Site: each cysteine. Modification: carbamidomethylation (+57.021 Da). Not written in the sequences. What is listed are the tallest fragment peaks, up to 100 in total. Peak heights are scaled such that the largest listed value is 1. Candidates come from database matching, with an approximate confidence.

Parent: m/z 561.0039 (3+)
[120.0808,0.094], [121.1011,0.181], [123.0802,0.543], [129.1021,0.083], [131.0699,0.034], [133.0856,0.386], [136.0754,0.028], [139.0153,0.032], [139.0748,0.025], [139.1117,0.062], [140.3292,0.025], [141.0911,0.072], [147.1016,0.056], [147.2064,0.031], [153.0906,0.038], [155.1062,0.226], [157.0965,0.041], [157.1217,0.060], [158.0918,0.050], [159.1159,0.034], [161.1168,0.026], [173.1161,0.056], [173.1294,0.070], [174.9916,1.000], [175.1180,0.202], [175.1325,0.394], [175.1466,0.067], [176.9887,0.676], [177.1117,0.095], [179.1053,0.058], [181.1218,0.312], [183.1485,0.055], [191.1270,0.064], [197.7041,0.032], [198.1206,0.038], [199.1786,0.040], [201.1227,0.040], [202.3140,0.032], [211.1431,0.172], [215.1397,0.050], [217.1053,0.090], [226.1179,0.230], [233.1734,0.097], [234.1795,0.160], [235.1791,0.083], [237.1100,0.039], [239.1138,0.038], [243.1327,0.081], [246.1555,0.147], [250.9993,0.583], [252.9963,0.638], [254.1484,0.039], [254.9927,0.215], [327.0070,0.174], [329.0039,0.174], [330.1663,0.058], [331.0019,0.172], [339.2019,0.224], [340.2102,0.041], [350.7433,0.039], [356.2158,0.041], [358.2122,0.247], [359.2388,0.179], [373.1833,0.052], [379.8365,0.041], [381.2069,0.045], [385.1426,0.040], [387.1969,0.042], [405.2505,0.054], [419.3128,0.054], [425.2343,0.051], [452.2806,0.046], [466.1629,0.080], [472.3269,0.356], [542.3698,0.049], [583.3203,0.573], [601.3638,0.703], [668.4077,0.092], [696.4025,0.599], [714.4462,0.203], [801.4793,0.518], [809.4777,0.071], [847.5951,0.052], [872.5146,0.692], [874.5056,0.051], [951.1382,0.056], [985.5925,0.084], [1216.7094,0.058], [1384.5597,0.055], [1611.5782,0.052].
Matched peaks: immonium F 120.08; y1-NH3 158.09; y1 175.12; a2 183.15; b2 211.14; y2 246.16; SIE internal 330.17; PQI internal 339.20; IEL internal 356.22; b3 358.21; y3 359.24; FPQ internal 373.18; y4 472.33; b5 583.32; y5 601.36; a6 668.41; b6 696.40; y6 714.45; y7 801.48; y8 872.51; y9 985.59
Best match: PLFPQILASIELLAR (very strong, 99%)
Modifications: none; Chemical formula: C80H133N19O20; Calculated monoisotopic mass: 1679.9974 Da; Precursor error: -4.5 ppm; Protein: Serine/threonine-protein kinase B-raf (BRAF, P15056); Residues the ladder does not order: P1-L2, P4-Q5

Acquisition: Sample from Homo sapiens. Recorded for this sample: run type: fraction series; strain: HEK293; material: cells; dose: 1 mg peptide; fraction: 04. The sample was digested using trypsin. Fragmentation was carried out by HCD.